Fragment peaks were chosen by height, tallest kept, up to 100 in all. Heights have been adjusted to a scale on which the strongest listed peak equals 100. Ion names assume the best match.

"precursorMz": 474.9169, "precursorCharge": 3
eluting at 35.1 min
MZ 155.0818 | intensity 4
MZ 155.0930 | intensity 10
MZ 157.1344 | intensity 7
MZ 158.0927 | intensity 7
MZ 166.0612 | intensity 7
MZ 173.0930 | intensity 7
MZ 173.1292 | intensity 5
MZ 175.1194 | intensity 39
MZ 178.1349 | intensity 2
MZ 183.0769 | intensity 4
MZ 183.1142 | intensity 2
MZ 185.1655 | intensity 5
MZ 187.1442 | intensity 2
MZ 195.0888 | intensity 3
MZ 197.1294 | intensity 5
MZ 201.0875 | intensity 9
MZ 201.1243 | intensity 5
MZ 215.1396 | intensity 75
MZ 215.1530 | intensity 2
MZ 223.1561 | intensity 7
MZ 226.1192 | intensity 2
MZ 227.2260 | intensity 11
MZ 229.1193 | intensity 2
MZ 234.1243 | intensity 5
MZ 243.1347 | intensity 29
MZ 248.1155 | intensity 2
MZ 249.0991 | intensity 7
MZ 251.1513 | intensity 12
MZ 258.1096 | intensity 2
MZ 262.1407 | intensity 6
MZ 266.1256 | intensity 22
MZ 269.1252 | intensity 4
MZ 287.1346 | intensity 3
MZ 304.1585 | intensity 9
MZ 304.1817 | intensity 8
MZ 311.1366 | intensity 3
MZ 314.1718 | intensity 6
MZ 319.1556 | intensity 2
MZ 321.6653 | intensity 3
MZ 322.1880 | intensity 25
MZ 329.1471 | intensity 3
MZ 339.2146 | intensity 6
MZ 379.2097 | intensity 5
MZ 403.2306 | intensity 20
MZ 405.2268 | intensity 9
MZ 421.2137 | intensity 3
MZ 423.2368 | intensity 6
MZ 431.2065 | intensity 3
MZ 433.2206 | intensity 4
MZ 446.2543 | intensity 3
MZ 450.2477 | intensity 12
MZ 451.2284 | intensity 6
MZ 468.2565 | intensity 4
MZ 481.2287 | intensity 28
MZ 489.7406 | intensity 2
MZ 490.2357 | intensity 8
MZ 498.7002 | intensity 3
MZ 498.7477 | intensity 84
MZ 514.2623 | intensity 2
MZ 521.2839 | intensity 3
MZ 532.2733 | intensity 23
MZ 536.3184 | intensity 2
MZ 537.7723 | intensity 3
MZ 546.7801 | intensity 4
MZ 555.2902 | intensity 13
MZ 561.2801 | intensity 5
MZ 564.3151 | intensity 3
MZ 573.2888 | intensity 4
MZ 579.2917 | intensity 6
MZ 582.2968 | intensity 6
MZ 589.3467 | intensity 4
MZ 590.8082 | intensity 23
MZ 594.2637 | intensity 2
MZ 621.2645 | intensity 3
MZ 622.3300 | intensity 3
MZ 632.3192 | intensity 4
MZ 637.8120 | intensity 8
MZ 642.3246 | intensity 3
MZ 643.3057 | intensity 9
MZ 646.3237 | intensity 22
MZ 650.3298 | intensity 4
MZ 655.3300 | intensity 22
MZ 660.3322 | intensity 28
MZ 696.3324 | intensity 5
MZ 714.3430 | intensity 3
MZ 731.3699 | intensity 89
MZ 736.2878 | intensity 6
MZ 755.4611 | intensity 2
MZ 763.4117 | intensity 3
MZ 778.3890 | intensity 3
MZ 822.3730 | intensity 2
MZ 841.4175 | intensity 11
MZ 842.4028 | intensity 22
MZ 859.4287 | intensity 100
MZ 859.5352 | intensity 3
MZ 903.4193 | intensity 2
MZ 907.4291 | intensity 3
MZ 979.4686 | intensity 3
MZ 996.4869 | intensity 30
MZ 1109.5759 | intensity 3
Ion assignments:
175.1194,y1 +R
304.1585,y2 +E
403.2306,y3 +V
532.2733,y4 +E
660.3322,y5 +Q
731.3699,y6 +A
859.4287,y7 +Q
996.4869,y8 +H
498.7477,y8(2+)
1109.5759,y9 +L
555.2902,y9(2+)
590.8082,y10(2+) +A
655.3300,y11(2+) +E
243.1347,b2 +LE
314.1718,b3 +A
564.3151,b5 +LH
763.4117,b7 +QA
158.0927,y1-NH3
287.1346,y2-NH3
514.2623,y4-H2O
642.3246,y5-H2O
643.3057,y5-NH3
321.6653,y5-H2O(2+)
714.3430,y6-NH3
841.4175,y7-H2O
842.4028,y7-NH3
421.2137,y7-H2O(2+)
979.4686,y8-NH3
489.7406,y8-H2O(2+)
490.2357,y8-NH3(2+)
546.7801,y9-NH3(2+)
582.2968,y10-NH3(2+)
646.3237,y11-H2O(2+)
215.1396,a2
536.3184,a5
173.0930,int. EA-CO
183.0769,int. EA-H2O
201.0875,int. EA
201.1243,int. EV-CO
223.1561,int. LH-CO
229.1193,int. EV
251.1513,int. LH
258.1096,int. QE
266.1256,int. HQ
311.1366,int. AQE-H2O
322.1880,int. ALH
329.1471,int. AQE
379.2097,int. LHQ
450.2477,int. ALHQ
451.2284,int. EALH
Best hit: LEALHQAQEVER
Probability correct: 99%
Modifications: none | Formula: C60H99N19O21 | Monoisotopic mass: 1421.7263 Da | Bond coverage: 11 of 11 | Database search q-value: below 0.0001 | Taxon: Danio rerio | Stretches of unproven order: none

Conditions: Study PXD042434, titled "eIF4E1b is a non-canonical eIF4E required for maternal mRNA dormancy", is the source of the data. The sample was prepared from Danio rerio. Protein cleavage by trypsin. MS2 fragmentation method: HCD.